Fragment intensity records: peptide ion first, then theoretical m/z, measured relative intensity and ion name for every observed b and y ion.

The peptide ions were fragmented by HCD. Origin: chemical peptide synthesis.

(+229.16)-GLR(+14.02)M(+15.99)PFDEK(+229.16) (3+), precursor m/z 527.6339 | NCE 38
285.700:310 (b3^2)
287.192:90 (b1)
359.218:60 (b4^2)
376.276:320 (y1)
384.210:10 (y4^2)
400.276:180 (b2)
432.737:250 (y5^2)
505.318:999 (y2)
538.792:100 (b7^2)
570.393:20 (b3)
603.313:40 (b8^2)
620.345:490 (y3)
767.414:200 (y4)
864.466:310 (y5)

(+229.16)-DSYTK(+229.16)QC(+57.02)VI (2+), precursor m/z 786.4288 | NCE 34
231.170:40 (y2)
345.197:490 (b1)
391.201:20 (y3)
432.229:190 (b2)
527.303:280 (b5^2)
591.332:410 (b6^2)
595.292:150 (b3)
671.347:999 (b7^2)
696.340:120 (b4)
720.881:529 (b8^2)
876.517:120 (y5)
977.565:110 (y6)
1053.598:20 (b5)
1140.628:60 (y7)
1181.657:30 (b6)
1227.661:160 (y8)

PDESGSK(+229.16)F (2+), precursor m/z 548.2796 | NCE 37
166.086:30 (y1)
213.087:639 (b2)
342.130:210 (b3)
429.162:60 (b4)
465.740:20 (b7^2)
523.344:220 (y2)
610.376:250 (y3)
667.398:599 (y4)
754.430:819 (y5)
883.472:569 (y6)
998.499:999 (y7)

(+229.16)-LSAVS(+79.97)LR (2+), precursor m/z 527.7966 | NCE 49
175.119:999 (y1)
288.203:200 (y2)
343.254:340 (b1)
430.286:629 (b2)
501.323:739 (b3)
600.392:170 (b4)

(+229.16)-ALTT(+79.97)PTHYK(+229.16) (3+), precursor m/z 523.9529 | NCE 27
301.207:10 (b1)
338.703:549 (y3^2)
376.276:180 (y1)
389.226:40 (y4^2)
414.291:20 (b2)
437.753:999 (y5^2)
515.339:40 (b3)
516.260:220 (b7^2)
539.339:480 (y2)
578.784:20 (y7^2)
597.792:30 (b8^2)
635.326:10 (y8^2)
676.398:80 (y3)
696.353:40 (b4)
777.446:20 (y4)
894.453:10 (b6)

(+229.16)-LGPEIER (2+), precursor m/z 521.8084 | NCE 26
175.119:999 (y1)
304.162:30 (y2)
343.254:330 (b1)
400.276:140 (b2)
417.246:460 (y3)
626.371:719 (b4)
643.341:110 (y5)
700.362:380 (y6)
739.455:390 (b5)
868.498:779 (b6)

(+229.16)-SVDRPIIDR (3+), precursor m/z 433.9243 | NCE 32
175.119:919 (y1)
290.146:70 (y2)
307.187:90 (y5^2)
317.202:150 (b1)
344.203:500 (b4^2)
385.238:400 (y6^2)
392.729:20 (b5^2)
403.230:370 (y3)
416.271:280 (b2)
442.751:20 (y7^2)
449.271:160 (b6^2)
505.813:90 (b7^2)
516.314:220 (y4)
531.298:659 (b3)
563.327:559 (b8^2)
613.367:999 (y5)
687.399:10 (b4)
897.536:30 (b6)

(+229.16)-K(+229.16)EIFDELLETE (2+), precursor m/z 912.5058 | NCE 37
148.060:80 (y1)
249.108:120 (y2)
546.329:679 (b5^2)
587.428:30 (b1)
610.850:999 (b6^2)
667.392:490 (b7^2)
716.471:40 (b2)
723.934:110 (b8^2)
788.455:60 (b9^2)
829.555:20 (b3)
976.623:10 (b4)
1091.650:60 (b5)
1220.693:70 (b6)
1333.777:30 (b7)

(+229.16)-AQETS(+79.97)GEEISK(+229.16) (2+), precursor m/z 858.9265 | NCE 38
301.207:929 (b1)
376.276:659 (y1)
429.266:769 (b2)
463.308:999 (y2)
558.308:899 (b3)
576.392:480 (y3)
659.356:310 (b4)
705.434:460 (y4)
834.477:120 (y5)
891.498:450 (y6)
1141.461:40 (b8)

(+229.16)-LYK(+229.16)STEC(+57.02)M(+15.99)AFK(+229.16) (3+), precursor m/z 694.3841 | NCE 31
343.254:470 (b1)
376.276:829 (y1)
432.291:430 (b3^2)
451.227:80 (y5^2)
475.807:190 (b4^2)
506.318:190 (b2)
523.344:639 (y2)
526.331:450 (b5^2)
590.853:999 (b6^2)
594.381:649 (y3)
670.868:809 (b7^2)
741.417:140 (y4)
744.386:390 (b8^2)
779.904:480 (b9^2)
853.438:160 (b10^2)
869.949:400 (y10^2)
901.447:200 (y5)
1030.490:170 (y6)
1180.698:180 (b6)
1218.570:140 (y8)

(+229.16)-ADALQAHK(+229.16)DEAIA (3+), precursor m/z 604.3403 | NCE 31
203.139:200 (y2)
416.234:400 (b2)
468.759:500 (b7^2)
487.271:700 (b3)
506.785:400 (y7^2)
542.303:200 (y8^2)
600.355:999 (b4)
647.388:200 (b8^2)
698.393:100 (y11^2)
704.901:200 (b9^2)
728.414:600 (b5)
769.422:300 (b10^2)
799.451:700 (b6)
804.941:500 (b11^2)
875.504:500 (y6)
1012.562:300 (y7)
1083.600:200 (y8)

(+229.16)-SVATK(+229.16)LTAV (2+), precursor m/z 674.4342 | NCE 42
118.086:20 (y1)
189.123:30 (y2)
317.202:999 (b1)
416.271:689 (b2)
473.310:769 (b5^2)
487.308:729 (b3)
529.852:629 (b6^2)
580.376:659 (b7^2)
588.355:470 (b4)
615.895:280 (b8^2)
760.513:210 (y5)
861.561:180 (y6)
932.598:250 (y7)
1031.666:150 (y8)

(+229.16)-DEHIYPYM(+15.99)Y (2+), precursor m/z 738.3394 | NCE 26
329.117:160 (y2)
345.197:20 (b1)
362.695:60 (b4^2)
444.227:140 (b5^2)
474.240:30 (b2)
492.180:50 (y3)
492.753:50 (b6^2)
574.285:140 (b7^2)
589.233:569 (y4)
611.299:220 (b3)
647.802:240 (b8^2)
724.383:460 (b4)
752.296:160 (y5)
887.446:999 (b5)
984.499:10 (b6)
1147.562:80 (b7)